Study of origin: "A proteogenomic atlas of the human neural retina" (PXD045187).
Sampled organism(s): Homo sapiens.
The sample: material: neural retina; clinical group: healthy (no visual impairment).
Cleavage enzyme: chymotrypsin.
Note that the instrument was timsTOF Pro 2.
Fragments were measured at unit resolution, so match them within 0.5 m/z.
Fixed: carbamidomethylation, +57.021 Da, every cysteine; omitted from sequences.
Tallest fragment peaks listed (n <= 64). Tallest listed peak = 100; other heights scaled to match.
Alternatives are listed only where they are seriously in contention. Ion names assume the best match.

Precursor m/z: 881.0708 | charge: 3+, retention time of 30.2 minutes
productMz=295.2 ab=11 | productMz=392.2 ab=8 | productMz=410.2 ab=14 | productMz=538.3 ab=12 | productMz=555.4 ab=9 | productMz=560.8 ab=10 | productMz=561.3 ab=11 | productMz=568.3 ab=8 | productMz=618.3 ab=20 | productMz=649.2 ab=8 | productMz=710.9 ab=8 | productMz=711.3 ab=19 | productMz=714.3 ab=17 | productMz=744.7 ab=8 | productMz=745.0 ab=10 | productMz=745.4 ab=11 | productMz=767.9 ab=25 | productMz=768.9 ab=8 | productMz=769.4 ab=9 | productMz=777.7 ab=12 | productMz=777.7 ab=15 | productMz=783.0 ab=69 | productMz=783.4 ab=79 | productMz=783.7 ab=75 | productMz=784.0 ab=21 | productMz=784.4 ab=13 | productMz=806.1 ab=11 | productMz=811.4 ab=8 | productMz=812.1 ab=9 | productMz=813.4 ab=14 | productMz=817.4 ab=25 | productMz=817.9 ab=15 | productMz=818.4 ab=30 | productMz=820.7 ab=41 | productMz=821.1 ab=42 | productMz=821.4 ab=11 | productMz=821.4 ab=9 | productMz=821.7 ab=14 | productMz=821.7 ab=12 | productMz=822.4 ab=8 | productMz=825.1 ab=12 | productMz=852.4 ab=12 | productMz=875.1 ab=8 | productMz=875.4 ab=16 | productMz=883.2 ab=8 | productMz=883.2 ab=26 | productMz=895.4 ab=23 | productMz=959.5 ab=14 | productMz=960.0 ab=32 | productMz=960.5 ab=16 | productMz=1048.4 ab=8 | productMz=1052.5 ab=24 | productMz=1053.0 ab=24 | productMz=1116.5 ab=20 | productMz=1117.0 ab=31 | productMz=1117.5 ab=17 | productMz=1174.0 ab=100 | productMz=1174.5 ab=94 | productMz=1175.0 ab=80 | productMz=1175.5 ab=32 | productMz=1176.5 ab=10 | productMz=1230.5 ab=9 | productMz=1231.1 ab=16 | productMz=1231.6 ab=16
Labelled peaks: 295.2 = y2 +LY, 410.2 = y3 +D, 538.3 = y4 +Q, 852.4 = y7 +QDA, 818.4 = y14++, 560.8 = b11++, 618.3 = b12++ +D, 711.3 = b14++ +DA, 767.9 = b15++ +L, 817.4 = b16++ +V, 895.4 = b17++ +R, 960.0 = b18++ +Q, 1052.5 = b20++ +DA, 1117.0 = b21++ +Q, 745.0 = b21+++, 1174.0 = b22++ +D, 783.4 = b22+++, 1231.1 = b23++ +L, 821.1 = b23+++, 392.2 = y3-H2O, 875.4 = precursor-H2O+++
Top hit: SAGGRDEGNYLDDALVRQDAQDLY
How sure: very strong
Modifications: none
Matched intensity: 40%
Bond coverage: 12 of 23
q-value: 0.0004
From protein: Annexin A4 (ANXA4, P09525)
Protein positions: 156-179
Species: Homo sapiens
Observed mass: 2640.191 Da
Order not fixed by the main ion series: S1-Y10, D13-A14, D19-A20